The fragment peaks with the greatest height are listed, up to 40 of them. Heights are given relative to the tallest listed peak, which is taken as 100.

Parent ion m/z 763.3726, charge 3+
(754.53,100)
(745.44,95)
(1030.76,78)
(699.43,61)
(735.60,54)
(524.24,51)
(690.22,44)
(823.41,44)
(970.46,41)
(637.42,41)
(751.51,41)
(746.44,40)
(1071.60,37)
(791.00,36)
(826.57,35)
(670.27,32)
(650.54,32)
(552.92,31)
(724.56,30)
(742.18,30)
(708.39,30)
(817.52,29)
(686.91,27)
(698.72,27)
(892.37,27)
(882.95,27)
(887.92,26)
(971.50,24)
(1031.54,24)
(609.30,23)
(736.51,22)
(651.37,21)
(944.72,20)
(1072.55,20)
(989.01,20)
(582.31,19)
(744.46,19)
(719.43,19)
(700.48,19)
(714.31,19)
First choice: PTIPHAC(+57.02)DPDLTFDAITTFR
Reliability: 90%
Formula: C102H154N26O32S | Monoisotopic mass: 2287.0943 Da | Mass error: +0.7 ppm | Bond coverage: 10 of 19 | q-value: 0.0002 | Termini: one end was not made by the enzyme | Order not fixed by the main ion series: P1-I3, P4-D8, T17-R20
Annotated peaks: {"y4+": 524.24, "y5+": 637.42, "y6+": 708.39, "y7+": 823.41, "y8+": 970.46, "y9+": 1071.60, "y11++": 650.54, "y12++": 698.72, "y17++": 989.01, "b8+": 892.37, "b10++": 552.92, "b11++": 609.30, "b14++": 791.00, "b15++": 826.57, "b16++": 882.95, "b15-H2O++": 817.52, "y8+ 13C": 971.50, "y9+ 13C": 1072.55}

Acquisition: The peptide ions were fragmented by CID; the mass spectrometer was Orbitrap Fusion ETD. Fragments were measured at unit resolution, so match them within 0.5 m/z. Sample: chemically synthesised peptides.